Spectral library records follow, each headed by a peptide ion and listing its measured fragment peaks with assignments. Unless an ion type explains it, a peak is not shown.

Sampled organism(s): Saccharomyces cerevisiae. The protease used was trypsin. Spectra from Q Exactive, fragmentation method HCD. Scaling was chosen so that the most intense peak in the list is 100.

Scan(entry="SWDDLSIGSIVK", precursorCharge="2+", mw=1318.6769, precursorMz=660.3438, ions={1046.5740: (94, "y10"), 931.5342: (29, "y9"), 816.5170: (11, "y8"), 703.4302: (54, "y7"), 504.1734: (8, "b4"), 503.3159: (25, "y5"), 274.1182: (76, "b2"), 246.1234: (100, "a2"), 159.0919: (9, "imm(W)"), 147.1123: (14, "y1"), 129.1024: (15, "y1-H2O")})
Conf.: 99%

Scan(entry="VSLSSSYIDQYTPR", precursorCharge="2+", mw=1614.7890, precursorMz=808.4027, ions={1317.6143: (74, "y11+i"), 1316.6121: (58, "y11"), 1229.5757: (81, "y10"), 1142.5532: (70, "y9"), 1055.5137: (69, "y8"), 892.4539: (92, "y7"), 779.3681: (100, "y6"), 664.3408: (52, "y5"), 373.2177: (29, "y3"), 282.1790: (31, "b3-H2O"), 272.1711: (69, "y2"), 201.1225: (20, "internal SL"), 187.1075: (65, "b2"), 175.1189: (22, "y1"), 173.1280: (22, "internal SL-CO"), 159.1127: (19, "a2"), 136.0751: (15, "imm(Y)")})
Conf.: 99%

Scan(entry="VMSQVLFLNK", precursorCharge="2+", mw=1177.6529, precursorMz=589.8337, ions={948.5403: (44, "y8"), 733.4558: (11, "y6"), 634.3928: (9, "y5"), 521.3061: (21, "y4"), 374.2378: (23, "y3"), 261.1558: (21, "y2"), 244.1276: (9, "y2-NH3"), 231.1141: (24, "b2"), 216.0967: (11, "internal SQ"), 203.1200: (77, "a2"), 147.1120: (25, "y1"), 129.1016: (56, "y1-H2O"), 120.0802: (36, "imm(F)"), 104.0526: (12, "imm(M)"), 101.0710: (21, "imm(Q)"), 86.0966: (100, "imm(L/I)"), 84.0809: (25, "imm(K-NH3)"), 84.0448: (10, "imm(Q-NH3)")})
Conf.: 99%